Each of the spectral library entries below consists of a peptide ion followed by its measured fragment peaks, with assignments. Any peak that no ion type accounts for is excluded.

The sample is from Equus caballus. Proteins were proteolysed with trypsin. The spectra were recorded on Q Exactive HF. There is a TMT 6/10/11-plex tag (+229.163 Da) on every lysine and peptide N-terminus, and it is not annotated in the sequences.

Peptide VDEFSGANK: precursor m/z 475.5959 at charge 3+
120.081 67 immonium F
145.061 7 SG internal
230.170 52 whole tag
301.244 4 a1
329.238 8 b1
376.276 100 y1
444.265 36 b2
473.293 10 y2-NH3
490.319 44 y2
545.313 17 a3
561.355 8 y3
573.308 68 b3
601.352 3 y4-NH3
618.377 13 y4
692.381 8 a4
705.410 7 y5
720.378 15 b4
779.414 3 a5
789.398 3 b5-H2O
807.409 7 b5
846.421 3 b6-H2O
864.430 11 b6
Probability: 0.99

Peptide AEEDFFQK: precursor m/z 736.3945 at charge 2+
120.081 11 immonium F
230.170 100 whole tag
273.212 13 a1
301.207 17 b1
376.276 39 y1
402.255 8 a2
430.250 16 b2
487.307 3 y2-NH3
504.334 16 y2
531.298 5 a3
559.293 8 b3
651.402 11 y3
674.320 53 b4
727.388 4 prec-H2O^2
727.886 5 prec-NH3^2
793.393 4 a5
798.472 25 y4
821.388 17 b5
913.500 7 y5
940.464 8 a6
968.457 16 b6
1042.541 7 y6
1068.518 3 a7
1096.518 10 b7
1171.585 9 y7
Probability: 0.99

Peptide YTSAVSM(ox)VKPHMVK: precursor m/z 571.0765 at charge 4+
110.072 21 immonium H
136.076 8 immonium Y
207.124 12 PH-CO internal
230.170 100 whole tag
235.119 18 PH internal
365.238 6 a1
372.225 10 y4^2
376.275 47 y1
393.233 14 b1
420.752 7 y5^2
455.317 6 KP internal
475.344 38 y2
494.280 5 b2
563.302 12 b3-H2O
581.313 25 b3
599.379 8 y6^2
606.384 38 y3
624.355 10 a4
634.339 6 b4-H2O
648.916 6 y7^2
652.350 61 b4
691.400 4 SM(ox)VK internal
721.409 8 b9^2
723.424 4 a5
743.444 13 y4
751.418 21 b5
820.441 8 b6-H2O
838.451 7 b6
840.496 28 y5
Probability: 0.99

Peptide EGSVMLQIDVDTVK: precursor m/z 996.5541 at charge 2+
187.107 3 SV internal
230.170 100 whole tag
242.150 5 LQ internal
331.217 17 a1
357.176 3 QID internal
359.212 31 b1
373.190 4 MLQ internal
376.275 90 y1
416.233 13 b2
475.271 15 a3
475.344 24 y2
503.266 44 b3
574.339 27 a4
576.391 65 y3
602.334 49 b4
691.418 22 y4
705.380 8 a5
733.374 64 b5
790.486 38 y5
818.465 7 a6
846.458 48 b6
905.514 29 y6
946.522 8 a7
974.517 52 b7
987.550 12 prec-H2O^2
1018.598 21 y7
1059.610 3 a8
1087.601 19 b8
1128.645 5 y8-H2O
1129.634 6 y8-NH3
1146.657 19 y8
1202.628 40 b9
1259.742 20 y9
1301.698 8 b10
1390.780 17 y10
1416.723 23 b11
1499.761 3 b12-H2O
1517.771 9 b12
1576.892 3 y12
1598.833 4 b13-H2O
1616.842 6 b13
1633.900 11 y13
Probability: 0.99